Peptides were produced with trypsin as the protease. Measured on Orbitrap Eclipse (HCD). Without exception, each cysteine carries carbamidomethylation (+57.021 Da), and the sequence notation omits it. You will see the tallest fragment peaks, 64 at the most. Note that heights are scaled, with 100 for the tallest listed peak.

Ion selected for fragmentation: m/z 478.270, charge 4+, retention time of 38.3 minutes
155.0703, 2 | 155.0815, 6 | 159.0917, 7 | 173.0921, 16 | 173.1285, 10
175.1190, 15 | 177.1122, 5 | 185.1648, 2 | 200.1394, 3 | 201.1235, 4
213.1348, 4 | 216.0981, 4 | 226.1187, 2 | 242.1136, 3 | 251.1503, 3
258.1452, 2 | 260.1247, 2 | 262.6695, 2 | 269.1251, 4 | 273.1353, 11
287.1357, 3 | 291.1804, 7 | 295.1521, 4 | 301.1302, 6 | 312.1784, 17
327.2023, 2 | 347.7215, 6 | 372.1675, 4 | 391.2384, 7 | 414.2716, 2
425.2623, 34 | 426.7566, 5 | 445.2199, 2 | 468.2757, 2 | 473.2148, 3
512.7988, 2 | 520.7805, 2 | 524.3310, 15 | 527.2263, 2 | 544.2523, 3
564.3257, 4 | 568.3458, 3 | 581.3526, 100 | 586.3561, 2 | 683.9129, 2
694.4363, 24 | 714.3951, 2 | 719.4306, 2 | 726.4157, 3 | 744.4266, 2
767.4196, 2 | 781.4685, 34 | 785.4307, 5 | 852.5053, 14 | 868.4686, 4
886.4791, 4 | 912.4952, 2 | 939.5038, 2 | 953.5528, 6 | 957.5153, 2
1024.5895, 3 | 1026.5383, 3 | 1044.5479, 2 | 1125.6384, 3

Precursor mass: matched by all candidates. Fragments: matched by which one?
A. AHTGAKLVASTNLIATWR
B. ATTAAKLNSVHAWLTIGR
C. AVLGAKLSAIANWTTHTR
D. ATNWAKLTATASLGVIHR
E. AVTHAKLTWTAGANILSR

D, i.e. ATNWAKLTATASLGVIHR.

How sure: 99%
Marked peaks: 581.35 (y5) | 425.26 (y3) | 781.47 (y7) | 694.44 (y6) | 312.18 (y2) | 173.09 (b2) | 175.12 (y1) | 524.33 (y4) | 852.51 (y8) | 273.14 (NW-CO internal) | 173.13 (SL-CO internal) | 291.18 (y5^2) | 391.24 (y7^2) | 159.09 (immonium W) | 301.13 (NW internal) | 347.72 (y6^2) | 953.55 (y9) | 155.08 (b2-H2O) | 785.43 (b7) | 426.76 (y8^2) | 886.48 (b8) | 213.13 (y3^2) | 216.10 (TN internal) | 564.33 (y5-NH3) | 372.17 (NWA internal) | 201.12 (SL internal) | 269.13 (b3-H2O) | 295.15 (y2-NH3) | 251.15 (IH internal) | 242.11 (TAS-H2O internal) | 1024.59 (y10) | 1125.64 (y11) | 544.25 (b5) | 287.14 (b3) | 473.21 (b4) | 200.14 (AK internal) | 445.22 (a4) | 262.67 (y4^2) | 767.42 (b7-H2O) | 260.12 (TAS internal) | 719.43 (y14^2) | 258.15 (SLG internal) | 512.80 (y10^2) | 527.23 (b5-NH3) | 957.52 (b9) | 939.50 (b9-H2O) | 414.27 (AKLT internal) | 683.91 (y13^2) | 468.28 (y9-H2O^2) | 520.78 (b10-H2O^2)